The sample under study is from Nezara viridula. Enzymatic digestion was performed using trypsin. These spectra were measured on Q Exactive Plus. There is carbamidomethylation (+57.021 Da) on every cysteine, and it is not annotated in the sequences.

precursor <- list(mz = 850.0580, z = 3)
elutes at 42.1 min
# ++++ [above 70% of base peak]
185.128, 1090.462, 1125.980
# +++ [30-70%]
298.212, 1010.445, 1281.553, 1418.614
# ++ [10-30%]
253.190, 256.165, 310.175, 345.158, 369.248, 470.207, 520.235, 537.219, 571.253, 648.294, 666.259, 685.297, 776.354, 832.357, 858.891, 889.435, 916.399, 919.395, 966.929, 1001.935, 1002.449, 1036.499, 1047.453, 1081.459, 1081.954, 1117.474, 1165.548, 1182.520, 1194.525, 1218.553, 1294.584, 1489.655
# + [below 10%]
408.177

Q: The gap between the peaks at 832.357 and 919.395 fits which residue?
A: The gap is 87.038, which matches serine (S), residue mass 87.032.

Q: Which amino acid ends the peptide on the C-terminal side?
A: K (lysine).

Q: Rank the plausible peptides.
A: LAIACSTDNLAHSFQSFNTCYK
Match confidence: almost certain, 99%
Other contenders: none close

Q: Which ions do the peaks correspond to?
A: 185.128: b2, 256.165: internal-AIA, 298.212: b3, 310.175: y2, 345.158: internal-IAC, 369.248: b4, 408.177: y6-NH3++, 470.207: y3, 571.253: y4, 685.297: y5, 832.357: y6, 916.399: y15++, 919.395: y7, 966.929: y16++, 1001.935: y17-NH3++, 1010.445: y17++, 1047.453: y8, 1081.459: y18-H2O++, 1081.954: y18-NH3++, 1090.462: y18++, 1117.474: y19-NH3++, 1125.980: y19++, 1182.520: y20++, 1194.525: y9, 1281.553: y10, 1418.614: y11, 1489.655: y12

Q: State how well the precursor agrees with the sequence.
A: Since the calculated m/z is 850.0580, the error works out to 0.0 ppm.